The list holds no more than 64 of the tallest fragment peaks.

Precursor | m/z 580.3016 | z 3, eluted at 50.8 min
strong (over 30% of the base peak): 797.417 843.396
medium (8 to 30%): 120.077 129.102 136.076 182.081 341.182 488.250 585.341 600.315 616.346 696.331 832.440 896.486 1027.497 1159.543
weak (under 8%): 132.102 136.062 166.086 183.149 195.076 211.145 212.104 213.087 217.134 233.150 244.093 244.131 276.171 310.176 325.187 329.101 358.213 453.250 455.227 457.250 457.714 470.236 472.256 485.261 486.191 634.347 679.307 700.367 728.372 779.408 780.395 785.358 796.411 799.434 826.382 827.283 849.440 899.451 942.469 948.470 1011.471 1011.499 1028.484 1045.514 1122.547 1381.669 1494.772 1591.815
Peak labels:
mz,ion
136.076,imm. Y
182.081,y1
183.149,internal PL-CO
211.145,internal PL
213.087,internal PD
217.134,a2
244.093,internal QD
244.131,internal DK
276.171,internal KF
310.176,y2
325.187,internal PLN
341.182,internal PDK
358.213,b3
453.250,internal PLNQ
455.227,b4-NH3
472.256,b4
486.191,internal NQQD
488.250,internal PDKF
585.341,y4
600.315,b5
616.346,internal PDKFK
696.331,internal PLNQQD
700.367,y5
728.372,b6
779.408,b13^2
780.395,y6-NH3
796.411,y13^2
797.417,y6
826.382,b7-NH3
843.396,b7
896.486,y7
942.469,b8
1122.547,y9-NH3
1381.669,y11
1494.772,y12
1591.815,y13
Peptide candidates:
- FPLNQQDVPDKFKY (confident, 99%)
Elemental formula: C82H119N19O23 | Precursor error: +5.9 ppm | Share of listed intensity explained: 71% | Protein: Translation initiation factor eIF2B subunit alpha (EIF2B1, Q14232) | Protein's organism: Homo sapiens | Precursor neutral mass: 1737.883 Da | Stretches of unproven order: K11-F12

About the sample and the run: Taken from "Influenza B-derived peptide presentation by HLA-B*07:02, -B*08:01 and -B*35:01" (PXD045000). organism=Homo sapiens. Conditions of this sample: strain: C1R.B*35:01; material: B-lymphoblastoid cells; genotype: transfected with HLA-B*35:01; treatment: uninfected; extract: HLA class I peptides immunopurified with W6/32 antibody; fraction: pool 1. Digestion: none; peptides measured without protease treatment. These spectra were measured on Q Exactive.